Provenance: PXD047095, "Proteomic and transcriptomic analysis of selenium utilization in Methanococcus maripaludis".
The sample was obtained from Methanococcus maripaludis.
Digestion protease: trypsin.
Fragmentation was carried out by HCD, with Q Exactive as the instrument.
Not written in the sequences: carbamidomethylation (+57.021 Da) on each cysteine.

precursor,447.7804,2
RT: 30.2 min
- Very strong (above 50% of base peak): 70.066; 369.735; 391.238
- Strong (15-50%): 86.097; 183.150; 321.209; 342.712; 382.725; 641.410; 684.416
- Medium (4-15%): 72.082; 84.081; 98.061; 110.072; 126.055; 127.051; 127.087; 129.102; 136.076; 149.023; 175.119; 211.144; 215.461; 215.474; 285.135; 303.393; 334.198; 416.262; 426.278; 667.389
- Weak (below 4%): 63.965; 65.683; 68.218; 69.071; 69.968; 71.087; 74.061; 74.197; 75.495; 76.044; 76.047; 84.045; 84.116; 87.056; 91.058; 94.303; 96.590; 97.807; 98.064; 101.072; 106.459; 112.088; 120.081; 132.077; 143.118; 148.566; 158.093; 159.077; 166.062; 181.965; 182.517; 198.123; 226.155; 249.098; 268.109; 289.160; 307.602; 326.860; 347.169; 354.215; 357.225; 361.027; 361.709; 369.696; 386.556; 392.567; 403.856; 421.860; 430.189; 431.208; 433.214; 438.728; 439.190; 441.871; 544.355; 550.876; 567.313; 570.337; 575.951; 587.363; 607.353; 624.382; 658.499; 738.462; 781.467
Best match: IPPK[Carbamyl]QLR, 90%
Modified residues: carbamylation on K4
Molecular formula: C40H71N13O10
Calculated monoisotopic mass: 893.5447 Da
Precursor error: +1.7 ppm
Explained intensity: 55%
Observed mass: 893.546 Da
Order not fixed by the main ion series: none
Annotation: y6++ 391.238; P immonium 70.066; y5 684.416; L/I immonium 86.097; a2 183.150; y6-NH3++ 382.725; y5++ 342.712; b2 211.144; y1 175.119; y5-NH3 667.389; y5-NH3++ 334.198; y3 416.262; Q-NH3 immonium 84.045; y4 587.363; y1-NH3 158.093; y6 781.467; y4-NH3 570.337; R-NH3 immonium 112.088; b5 607.353; Q immonium 101.072